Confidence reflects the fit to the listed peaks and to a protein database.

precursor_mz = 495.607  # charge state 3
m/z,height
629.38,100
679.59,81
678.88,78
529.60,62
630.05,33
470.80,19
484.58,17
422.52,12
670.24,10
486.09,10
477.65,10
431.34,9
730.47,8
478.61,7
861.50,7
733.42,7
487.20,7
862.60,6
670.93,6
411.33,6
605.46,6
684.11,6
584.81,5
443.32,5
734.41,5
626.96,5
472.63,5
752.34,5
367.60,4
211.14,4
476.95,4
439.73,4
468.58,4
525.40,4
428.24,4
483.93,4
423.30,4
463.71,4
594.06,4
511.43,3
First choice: KVAEPVQKQENSK
P(correct): 0.99
Mods: none; Formula: C63H109N19O22; Explained intensity: 53%; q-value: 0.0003; Observed mass: 1483.799 Da; Order not shown by the fragments: Q9-K13
Interpreted peaks: 605.46 -> y5, 733.42 -> y6, 861.50 -> y7, 431.34 -> y7(2+), 529.60 -> y9(2+), 594.06 -> y10(2+), 629.38 -> y11(2+), 678.88 -> y12(2+), 428.24 -> b4, 525.40 -> b5, 422.52 -> y7-H2O(2+), 411.33 -> b4-NH3, 670.24 -> b12(2+) or y12-H2O(2+)

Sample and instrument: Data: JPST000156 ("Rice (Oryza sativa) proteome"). The sample was taken from Oryza sativa. Sample details: material: undifferentiated cultured cells; extract: tryptic digest. Protease for the digest: trypsin. Analysis was carried out on LTQ Orbitrap. Fragments were measured at unit resolution, so match them within 0.5 m/z.